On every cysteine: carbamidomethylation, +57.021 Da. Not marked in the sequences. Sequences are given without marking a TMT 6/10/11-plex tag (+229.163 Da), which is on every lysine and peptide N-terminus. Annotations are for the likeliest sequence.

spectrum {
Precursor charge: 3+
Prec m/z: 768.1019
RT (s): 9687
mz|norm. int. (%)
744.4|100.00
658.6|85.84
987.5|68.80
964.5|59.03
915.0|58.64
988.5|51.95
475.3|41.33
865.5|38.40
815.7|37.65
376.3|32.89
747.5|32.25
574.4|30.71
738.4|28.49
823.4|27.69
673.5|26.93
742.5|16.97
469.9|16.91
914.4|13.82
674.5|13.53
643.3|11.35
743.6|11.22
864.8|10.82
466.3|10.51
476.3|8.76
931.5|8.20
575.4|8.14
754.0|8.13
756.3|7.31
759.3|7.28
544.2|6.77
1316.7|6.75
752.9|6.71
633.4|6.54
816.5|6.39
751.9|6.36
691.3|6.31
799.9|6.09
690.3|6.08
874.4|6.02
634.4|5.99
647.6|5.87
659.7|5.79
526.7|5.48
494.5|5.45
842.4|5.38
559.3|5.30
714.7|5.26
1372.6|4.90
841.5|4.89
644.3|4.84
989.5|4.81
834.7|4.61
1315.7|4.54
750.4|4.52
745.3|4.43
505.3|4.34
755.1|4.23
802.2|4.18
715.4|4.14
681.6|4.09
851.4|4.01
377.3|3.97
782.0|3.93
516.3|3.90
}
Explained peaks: 658.6: y10++; 987.5: b6; 964.5: b15++; 988.5: b6 iso1; 475.3: y2; 815.7: b12++; 376.3: y1; 574.4: y3; 673.5: y4; 914.4: b14++; 674.5: y4 iso1; 864.8: b13++; 476.3: y2 iso1; 575.4: y3 iso1; 874.4: b5; 1315.7: y10; 377.3: y1 iso1
Call: NELCQLPPEGYVVVVK
Probability correct: 0.90
Modified residues: only the fixed ones
Monoisotopic mass: 2301.2808 Da
Mass error: +1.3 ppm
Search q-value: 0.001
Organism: Homo sapiens
Measured neutral mass: 2301.284 Da
Residues whose order the peaks leave open: N1-Q5, P7-V12

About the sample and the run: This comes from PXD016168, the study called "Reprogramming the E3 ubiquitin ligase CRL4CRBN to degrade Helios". The sample comes from Homo sapiens. Sample conditions: run type: fraction series; strain: Jurkat; material: cells; health: T-cell acute lymphoblastic leukemia cell line; time: 4 hours; tmt channels: vehicle (DMSO) x3, ALV1 1 µM, ALV2 1 µM; fraction: 1. Proteins were digested with trypsin. Fragment spectra were generated by CID and measured on Orbitrap Fusion Lumos. Fragments were measured at unit resolution, so match them within 0.5 m/z.